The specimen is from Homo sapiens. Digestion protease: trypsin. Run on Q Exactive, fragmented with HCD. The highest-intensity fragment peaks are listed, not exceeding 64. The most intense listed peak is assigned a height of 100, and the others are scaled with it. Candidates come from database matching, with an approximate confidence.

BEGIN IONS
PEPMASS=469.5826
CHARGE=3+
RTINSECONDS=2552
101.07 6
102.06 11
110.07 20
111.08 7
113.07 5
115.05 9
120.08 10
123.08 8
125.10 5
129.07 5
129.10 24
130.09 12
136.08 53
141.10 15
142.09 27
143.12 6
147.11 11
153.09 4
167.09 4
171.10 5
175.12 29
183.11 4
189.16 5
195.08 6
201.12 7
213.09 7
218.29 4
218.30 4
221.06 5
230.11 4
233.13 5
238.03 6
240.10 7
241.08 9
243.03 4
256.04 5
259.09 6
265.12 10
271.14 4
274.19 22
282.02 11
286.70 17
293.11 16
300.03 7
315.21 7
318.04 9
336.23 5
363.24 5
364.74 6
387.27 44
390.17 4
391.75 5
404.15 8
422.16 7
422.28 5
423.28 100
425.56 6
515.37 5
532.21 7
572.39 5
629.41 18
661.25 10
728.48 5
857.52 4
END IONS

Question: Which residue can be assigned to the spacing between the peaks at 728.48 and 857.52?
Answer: The gap equals 129.04 and corresponds to glutamate (E), which has a residue mass of 129.04.

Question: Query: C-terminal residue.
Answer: Arginine, written R.

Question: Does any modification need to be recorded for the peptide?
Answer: Yes. The peptide carries the following: a diglycine remnant of ubiquitin on K7.

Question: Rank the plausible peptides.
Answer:
- QEYEEVK[GG]LVR, 99%

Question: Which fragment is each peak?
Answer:
136.08: immonium Y
387.27: y3
175.12: y1
274.19: y2
629.41: y4
102.06: immonium E
661.25: b5-H2O
241.08: b2-NH3
404.15: b3-NH3
532.21: b4-H2O
240.10: b2-H2O
422.16: int EYE
315.21: y4++
364.74: y5++
101.07: a1
728.48: y5
230.11: a2
857.52: y6